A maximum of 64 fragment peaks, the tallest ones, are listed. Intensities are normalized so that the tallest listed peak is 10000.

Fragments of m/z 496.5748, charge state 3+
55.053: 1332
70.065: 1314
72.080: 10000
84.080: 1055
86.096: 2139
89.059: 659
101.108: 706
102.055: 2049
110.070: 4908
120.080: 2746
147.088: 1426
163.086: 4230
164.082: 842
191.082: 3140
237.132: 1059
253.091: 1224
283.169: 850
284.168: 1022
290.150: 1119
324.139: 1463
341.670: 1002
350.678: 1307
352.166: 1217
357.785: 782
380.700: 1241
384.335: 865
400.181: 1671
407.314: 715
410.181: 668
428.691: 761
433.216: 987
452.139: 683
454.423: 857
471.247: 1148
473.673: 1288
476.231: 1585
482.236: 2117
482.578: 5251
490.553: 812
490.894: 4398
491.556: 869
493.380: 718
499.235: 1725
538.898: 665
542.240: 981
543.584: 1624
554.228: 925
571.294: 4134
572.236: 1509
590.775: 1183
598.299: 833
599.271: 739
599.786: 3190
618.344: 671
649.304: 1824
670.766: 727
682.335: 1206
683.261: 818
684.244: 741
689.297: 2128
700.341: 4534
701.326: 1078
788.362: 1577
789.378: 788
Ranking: {"(+43.01)-FVHDFVETWHK": 0.85}
Chemical formula: C71H94N18O18; Monoisotopic mass: 1486.6993 Da; Precursor mass error: +2.2 ppm; Intensity explained: 55%; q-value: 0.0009; Organism: Haloferax mediterranei; Neutral mass: 1486.703 Da; Order not shown by the fragments: H3-D4, T8-W9, H10-K11
Labelled peaks: 284.17 is y2, 571.29 is y4, 700.34 is y5, 350.68 is y5 2+, 599.79 is y9 2+, 433.22 is y10 3+, 191.08 is b1, 290.15 is b2, 542.24 is b4, 689.30 is b5, 788.36 is b6, 682.34 is y5-H2O, 341.67 is y5-H2O 2+, 590.78 is y9-H2O 2+, 163.09 is a1, 490.89 is precursor-NH3 3+, 253.09 is internal HD, 72.08 is imm V, 84.08 is imm K-NH3, 101.11 is imm K, 102.06 is imm E, 110.07 is imm H, 120.08 is imm F

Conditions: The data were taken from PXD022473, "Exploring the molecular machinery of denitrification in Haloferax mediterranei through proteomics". The sample material stems from Haloferax mediterranei ATCC 33500. Experimental condition: strain: R-4 (ATCC 33500); material: membrane fraction (detergent micelles); genotype: wild type; treatment: anaerobic with 50 mM nitrate (denitrifying); time: 6 days anaerobic incubation; medium: 20% salt water with 0.5% yeast extract; extract: Triton X-100 solubilised membrane proteins; method: reversed-phase peptide LC, positive ESI QTOF, Auto MS/MS. Proteolysis: trypsin. How were the ions fragmented? By CID.